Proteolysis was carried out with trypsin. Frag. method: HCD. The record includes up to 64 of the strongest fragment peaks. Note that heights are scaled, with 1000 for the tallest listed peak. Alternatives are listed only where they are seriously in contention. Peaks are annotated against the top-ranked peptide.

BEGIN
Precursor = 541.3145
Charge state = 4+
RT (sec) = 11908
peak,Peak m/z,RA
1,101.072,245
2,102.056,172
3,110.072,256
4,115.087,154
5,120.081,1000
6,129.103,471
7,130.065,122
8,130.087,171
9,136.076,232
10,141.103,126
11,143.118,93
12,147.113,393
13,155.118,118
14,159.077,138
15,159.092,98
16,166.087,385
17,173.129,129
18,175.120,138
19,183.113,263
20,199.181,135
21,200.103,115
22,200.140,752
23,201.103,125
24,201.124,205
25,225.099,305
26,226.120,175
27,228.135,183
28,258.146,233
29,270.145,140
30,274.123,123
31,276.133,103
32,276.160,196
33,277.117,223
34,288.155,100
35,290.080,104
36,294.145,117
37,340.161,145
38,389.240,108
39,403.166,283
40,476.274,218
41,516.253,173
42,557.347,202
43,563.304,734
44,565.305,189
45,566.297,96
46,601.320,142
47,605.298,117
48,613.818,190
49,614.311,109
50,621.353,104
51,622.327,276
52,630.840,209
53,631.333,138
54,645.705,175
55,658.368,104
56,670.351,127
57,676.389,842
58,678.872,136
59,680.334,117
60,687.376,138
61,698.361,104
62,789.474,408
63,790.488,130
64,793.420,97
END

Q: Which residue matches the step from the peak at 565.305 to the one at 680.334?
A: The residue matching the gap of 115.029 is aspartate (D), residue mass 115.027.

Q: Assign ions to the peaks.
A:
147.113 y1+ +K
276.160 y2+ +E
389.240 y3+ +L
476.274 y4+ +S
563.304 y5+ +S
676.389 y6+ +L
789.474 y7+ +L
621.353 y11++
645.705 y17+++
228.135 b2+ +NI
565.305 b5+ +SHL
680.334 b6+ +D
793.420 b7+ +L
630.840 b11++
687.376 b12++ +I
129.103 y1-H2O+
130.087 y1-NH3+
258.146 y2-H2O+
658.368 y6-H2O+
622.327 b11-NH3++
678.872 b12-NH3++
200.140 a2+
173.129 internal IS-CO
183.113 internal IS-H2O
201.124 internal IS
225.099 internal SH
226.120 internal PQ
270.145 internal LSS-H2O
288.155 internal LSS
340.161 internal PQN
101.072 Q immonium
102.056 E immonium
110.072 H immonium

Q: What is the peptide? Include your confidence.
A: NISHLDLKPQNILLSSLEK (0.99)

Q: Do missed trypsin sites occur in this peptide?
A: Zero.

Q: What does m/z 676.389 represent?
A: The identity of the m/z 676.389 peak is y6+: the last 6 residues (LSSLEK), charge 1+.